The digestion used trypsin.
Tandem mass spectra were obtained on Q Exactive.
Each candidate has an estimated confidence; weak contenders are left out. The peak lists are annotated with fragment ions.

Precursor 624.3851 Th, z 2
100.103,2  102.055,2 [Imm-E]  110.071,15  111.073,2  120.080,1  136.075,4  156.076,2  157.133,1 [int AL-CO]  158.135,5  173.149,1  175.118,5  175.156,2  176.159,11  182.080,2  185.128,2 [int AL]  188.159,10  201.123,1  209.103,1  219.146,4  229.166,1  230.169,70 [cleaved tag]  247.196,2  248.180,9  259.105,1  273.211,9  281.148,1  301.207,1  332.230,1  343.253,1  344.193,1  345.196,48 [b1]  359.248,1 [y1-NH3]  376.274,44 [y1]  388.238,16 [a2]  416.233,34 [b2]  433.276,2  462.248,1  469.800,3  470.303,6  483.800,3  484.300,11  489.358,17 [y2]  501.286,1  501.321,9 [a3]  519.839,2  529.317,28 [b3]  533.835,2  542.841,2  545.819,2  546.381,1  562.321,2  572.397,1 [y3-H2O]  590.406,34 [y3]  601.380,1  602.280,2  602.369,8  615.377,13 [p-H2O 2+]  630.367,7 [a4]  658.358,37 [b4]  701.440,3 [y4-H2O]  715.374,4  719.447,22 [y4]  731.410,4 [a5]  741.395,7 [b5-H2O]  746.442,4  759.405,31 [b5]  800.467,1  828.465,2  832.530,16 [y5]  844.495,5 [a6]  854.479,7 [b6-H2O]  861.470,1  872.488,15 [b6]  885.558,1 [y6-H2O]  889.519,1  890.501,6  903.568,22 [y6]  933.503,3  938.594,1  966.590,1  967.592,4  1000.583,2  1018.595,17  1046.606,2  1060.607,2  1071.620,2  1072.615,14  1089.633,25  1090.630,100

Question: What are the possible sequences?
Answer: (tmt)-DALETLK(tmt) [0.99]

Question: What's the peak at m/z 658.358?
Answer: You are looking at b4 at m/z 658.358, which corresponds to the first 4 residues (DALE), charge 1+.

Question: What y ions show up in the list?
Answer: y1, y2, y3, y4, y5 and y6.

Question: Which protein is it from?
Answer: WH1 domain-containing protein (NEMVEDRAFT_v1g104827, A7S4T4), residues 106 to 112.

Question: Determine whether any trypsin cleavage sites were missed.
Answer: None.